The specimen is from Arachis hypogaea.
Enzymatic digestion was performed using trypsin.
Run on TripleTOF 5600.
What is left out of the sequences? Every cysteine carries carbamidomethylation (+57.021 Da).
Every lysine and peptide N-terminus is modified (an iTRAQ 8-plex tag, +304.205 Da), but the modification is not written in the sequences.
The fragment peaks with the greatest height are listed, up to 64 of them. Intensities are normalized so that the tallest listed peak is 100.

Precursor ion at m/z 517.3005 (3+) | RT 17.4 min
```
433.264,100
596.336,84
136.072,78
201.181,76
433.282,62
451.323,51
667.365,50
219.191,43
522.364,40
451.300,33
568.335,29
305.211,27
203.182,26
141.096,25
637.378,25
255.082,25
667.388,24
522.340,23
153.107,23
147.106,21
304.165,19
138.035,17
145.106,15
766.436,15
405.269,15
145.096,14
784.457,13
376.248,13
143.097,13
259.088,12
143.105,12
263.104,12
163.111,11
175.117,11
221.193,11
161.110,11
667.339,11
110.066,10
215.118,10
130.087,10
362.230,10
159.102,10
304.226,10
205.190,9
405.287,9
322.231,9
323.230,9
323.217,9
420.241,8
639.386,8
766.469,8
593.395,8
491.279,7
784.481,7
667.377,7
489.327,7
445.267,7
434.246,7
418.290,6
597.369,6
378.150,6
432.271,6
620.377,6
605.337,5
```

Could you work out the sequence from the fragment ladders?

Precursor (3+) at m/z 517.3005: neutral mass 1548.880 Da.

y ladder, starting at 19.018 for water plus a proton, read from the C-terminus:
y1 451.323: +432.305 = K(+304.21)
y2 522.364: +71.041 = A
y3 637.378: +115.014 = D
y4 784.457: +147.079 = F
MH+ exceeds the last y ion by 765.43, corresponding to an open gap

b series, N-terminal residue first, counted from a proton (1.007):
b1 433.264: +432.257 = Q with the terminal +304.21
b2 596.336: +163.072 = Y
b3 667.377: +71.041 = A
b4 766.436: +99.059 = V

Answer: the peptide is QYAVFDAK, with calculated mass 1548.876 Da.

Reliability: 99%
Fragment annotation: y1 at 451.323, y2 at 522.364, y3 at 637.378, y4 at 784.457, b1 at 433.264, b2 at 596.336, b3 at 667.377, b4 at 766.436, a1 at 405.269, a2 at 568.335, a3 at 639.386